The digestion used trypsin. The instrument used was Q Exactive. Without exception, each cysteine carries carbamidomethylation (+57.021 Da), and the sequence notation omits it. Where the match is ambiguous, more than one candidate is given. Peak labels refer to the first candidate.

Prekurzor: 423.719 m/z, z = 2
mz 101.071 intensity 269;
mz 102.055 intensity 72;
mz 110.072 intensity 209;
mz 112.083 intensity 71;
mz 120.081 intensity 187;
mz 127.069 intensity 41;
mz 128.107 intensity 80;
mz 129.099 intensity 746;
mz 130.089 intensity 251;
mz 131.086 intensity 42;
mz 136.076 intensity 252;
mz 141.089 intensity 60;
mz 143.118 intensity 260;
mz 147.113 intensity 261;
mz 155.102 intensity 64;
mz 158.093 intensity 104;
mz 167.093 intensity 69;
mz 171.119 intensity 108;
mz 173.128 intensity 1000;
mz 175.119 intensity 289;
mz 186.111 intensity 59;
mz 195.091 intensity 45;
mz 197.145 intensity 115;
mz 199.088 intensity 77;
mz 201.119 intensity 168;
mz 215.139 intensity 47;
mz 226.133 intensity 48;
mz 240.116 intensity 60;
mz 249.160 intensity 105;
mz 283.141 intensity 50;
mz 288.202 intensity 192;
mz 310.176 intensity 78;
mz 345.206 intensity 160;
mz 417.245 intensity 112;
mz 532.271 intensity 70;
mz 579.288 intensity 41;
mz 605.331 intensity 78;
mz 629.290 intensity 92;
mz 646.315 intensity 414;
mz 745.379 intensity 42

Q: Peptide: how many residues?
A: Residues: 7.

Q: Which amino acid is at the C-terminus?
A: R, that is, arginine.

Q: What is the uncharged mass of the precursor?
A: A neutral mass of 845.423 Da follows from (m/z − 1.00728) × 2.

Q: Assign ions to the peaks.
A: 175.119 = y1+ +R; 288.202 = y2+ +L; 417.245 = y3+ +E; 532.271 = y4+ +D; 646.315 = y5+ +N; 745.379 = y6+ +V; 158.093 = y1-NH3+; 629.290 = y5-NH3+; 173.128 = a2+; 102.055 = imm. E

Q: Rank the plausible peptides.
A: TVNDELR 99%

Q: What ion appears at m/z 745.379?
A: For m/z 745.379, the assignment is y6+: the last 6 residues (VNDELR), charge 1+.

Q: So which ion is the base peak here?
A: What appears at m/z 173.128 is a2+, namely the first 2 residues (TV), charge 1+, minus CO.

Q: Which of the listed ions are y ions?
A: y1, y2, y3, y4, y5 and y6.

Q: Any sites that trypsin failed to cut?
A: There are none.